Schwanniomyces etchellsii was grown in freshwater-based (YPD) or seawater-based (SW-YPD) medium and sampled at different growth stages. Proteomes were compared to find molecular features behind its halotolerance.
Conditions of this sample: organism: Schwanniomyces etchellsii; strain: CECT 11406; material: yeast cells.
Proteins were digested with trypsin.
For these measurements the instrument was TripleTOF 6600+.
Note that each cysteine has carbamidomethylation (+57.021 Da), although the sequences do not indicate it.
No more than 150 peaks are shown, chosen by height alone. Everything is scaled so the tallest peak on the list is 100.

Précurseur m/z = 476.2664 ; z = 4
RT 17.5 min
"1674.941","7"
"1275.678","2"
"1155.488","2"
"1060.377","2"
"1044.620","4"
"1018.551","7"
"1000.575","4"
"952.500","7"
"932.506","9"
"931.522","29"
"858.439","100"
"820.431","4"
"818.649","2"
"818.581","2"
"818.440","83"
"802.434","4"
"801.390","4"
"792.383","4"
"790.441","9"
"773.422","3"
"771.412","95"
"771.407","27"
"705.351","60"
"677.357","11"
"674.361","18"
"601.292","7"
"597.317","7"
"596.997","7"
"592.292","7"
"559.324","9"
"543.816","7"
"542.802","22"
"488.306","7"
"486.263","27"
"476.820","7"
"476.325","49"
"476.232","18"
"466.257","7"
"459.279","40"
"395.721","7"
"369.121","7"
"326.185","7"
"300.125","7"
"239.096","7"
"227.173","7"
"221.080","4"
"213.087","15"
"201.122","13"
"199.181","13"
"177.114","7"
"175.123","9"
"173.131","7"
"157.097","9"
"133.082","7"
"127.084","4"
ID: INYKDAIIISPDAGGAKR [99%]
Precursor mass error: -0.3 ppm
Share of listed intensity explained: 63%
Backbone bonds with an ion: 9 of 17
Order not shown by the fragments: Y3-A6, A13-R18
Labelled peaks:
199.181	II-CO internal
201.122	IS internal
213.087	PD internal
227.173	II internal
466.257	b8++
486.263	y10++
542.802	y11++
559.324	y6
596.997	y17+++
674.361	y7
677.357	a6
705.351	b6
771.412	y8
790.441	a7
818.440	b7
858.439	y9
931.522	b8
1044.620	b9
1674.941	y16